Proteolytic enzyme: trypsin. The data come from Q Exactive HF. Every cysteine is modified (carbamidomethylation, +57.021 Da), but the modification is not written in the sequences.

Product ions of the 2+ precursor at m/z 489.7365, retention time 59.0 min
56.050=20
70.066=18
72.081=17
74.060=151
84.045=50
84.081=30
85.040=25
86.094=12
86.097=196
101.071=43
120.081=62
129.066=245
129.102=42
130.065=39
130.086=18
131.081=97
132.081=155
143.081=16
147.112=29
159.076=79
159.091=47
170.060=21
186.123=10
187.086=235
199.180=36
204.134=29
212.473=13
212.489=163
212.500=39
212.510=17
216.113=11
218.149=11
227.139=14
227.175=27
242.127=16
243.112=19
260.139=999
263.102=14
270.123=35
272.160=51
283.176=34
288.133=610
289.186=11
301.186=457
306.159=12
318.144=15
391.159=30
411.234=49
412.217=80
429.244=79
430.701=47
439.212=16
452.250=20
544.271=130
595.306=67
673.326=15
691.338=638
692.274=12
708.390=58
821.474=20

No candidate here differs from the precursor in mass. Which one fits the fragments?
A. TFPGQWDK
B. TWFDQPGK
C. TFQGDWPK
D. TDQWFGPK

B fits best.

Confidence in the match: high, 99%
Peak labels:
- 147.112: y1
- 204.134: y2
- 301.186: y3
- 429.244: y4
- 544.271: y5
- 691.338: y6
- 439.212: y7 2+
- 288.133: b2
- 129.102: y1-H2O
- 130.086: y1-NH3
- 186.123: y2-H2O
- 283.176: y3-H2O
- 411.234: y4-H2O
- 412.217: y4-NH3
- 673.326: y6-H2O
- 430.701: y7-NH3 2+
- 270.123: b2-H2O
- 74.060: a1
- 260.139: a2
- 263.102: FD internal
- 391.159: FDQ internal
- 70.066: Imm-P
- 84.045: Imm-Q-NH3
- 84.081: Imm-K-NH3
- 101.071: Imm-Q
- 120.081: Imm-F
- 159.091: Imm-W